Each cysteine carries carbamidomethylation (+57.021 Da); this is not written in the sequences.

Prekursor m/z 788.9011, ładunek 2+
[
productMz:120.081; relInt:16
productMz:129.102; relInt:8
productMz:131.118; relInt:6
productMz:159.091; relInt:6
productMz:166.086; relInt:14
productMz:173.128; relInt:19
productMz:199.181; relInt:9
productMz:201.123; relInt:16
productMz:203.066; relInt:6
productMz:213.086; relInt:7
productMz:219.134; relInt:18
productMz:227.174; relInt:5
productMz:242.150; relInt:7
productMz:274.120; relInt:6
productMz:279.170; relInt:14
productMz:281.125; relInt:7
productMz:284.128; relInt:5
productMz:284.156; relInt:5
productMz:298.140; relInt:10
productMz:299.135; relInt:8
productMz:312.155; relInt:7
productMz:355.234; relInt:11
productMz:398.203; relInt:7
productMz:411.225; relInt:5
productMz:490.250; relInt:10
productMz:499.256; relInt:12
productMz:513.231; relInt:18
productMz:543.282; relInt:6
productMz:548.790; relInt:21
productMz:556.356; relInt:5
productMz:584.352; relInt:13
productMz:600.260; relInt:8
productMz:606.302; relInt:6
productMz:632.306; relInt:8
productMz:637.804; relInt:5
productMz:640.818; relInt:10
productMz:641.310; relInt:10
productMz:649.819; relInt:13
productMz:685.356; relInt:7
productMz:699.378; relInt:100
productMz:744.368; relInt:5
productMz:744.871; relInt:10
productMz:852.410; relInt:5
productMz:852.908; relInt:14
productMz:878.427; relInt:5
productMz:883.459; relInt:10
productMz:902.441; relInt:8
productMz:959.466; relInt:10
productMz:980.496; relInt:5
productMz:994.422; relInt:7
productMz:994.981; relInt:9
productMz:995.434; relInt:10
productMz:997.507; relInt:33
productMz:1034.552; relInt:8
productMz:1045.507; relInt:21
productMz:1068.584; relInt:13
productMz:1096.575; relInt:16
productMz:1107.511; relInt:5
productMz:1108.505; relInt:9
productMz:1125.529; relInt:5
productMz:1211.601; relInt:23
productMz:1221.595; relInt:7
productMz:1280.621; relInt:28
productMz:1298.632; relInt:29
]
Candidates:
1) IRSNLDPSNVDSLF (confidence 0.99)
Molecular formula: C68H109N19O24
Monoisotopic mass: 1575.7893 Da
Precursor mass error: -1.0 ppm
Matched intensity: 65%
Backbone bonds with an ion: 8 of 13
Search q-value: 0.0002
From protein: Dolichyl-diphosphooligosaccharide--protein glycosyltransferase subunit 2 (RPN2, P04844)
Measured neutral mass: 1575.788 Da
Stretches of unproven order: I1-L5, P7-S8
Labelled peaks: y1 (166.086); y2 (279.170); y8 (878.427); b5 (584.352); b6 (699.378); b8 (883.459); b9 (997.507); b9^2+ (499.256); b10 (1096.575); b10^2+ (548.790); b11 (1211.601); b11^2+ (606.302); b12 (1298.632); b12^2+ (649.819); b9-H2O^2+ (490.250); b12-H2O (1280.621); b12-H2O^2+ (640.818); b12-NH3^2+ (641.310); a5 (556.356); a10 (1068.584); int(SL-CO) (173.128); int(SL) (201.123); int(DS) (203.066); int(DP) (213.086); int(PSN-H2O) (281.125); int(PSN) (299.135); int(PSNV) (398.203); int(PSNVD) (513.231); int(PSNVDS) (600.260); imm. F (120.081)

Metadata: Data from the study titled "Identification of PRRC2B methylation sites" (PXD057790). Taxon: Homo sapiens. The sample: strain: HEK 293T; extract: chymotrypsin digest. The protease here was chymotrypsin. Recorded with HCD fragmentation (instrument: Q Exactive).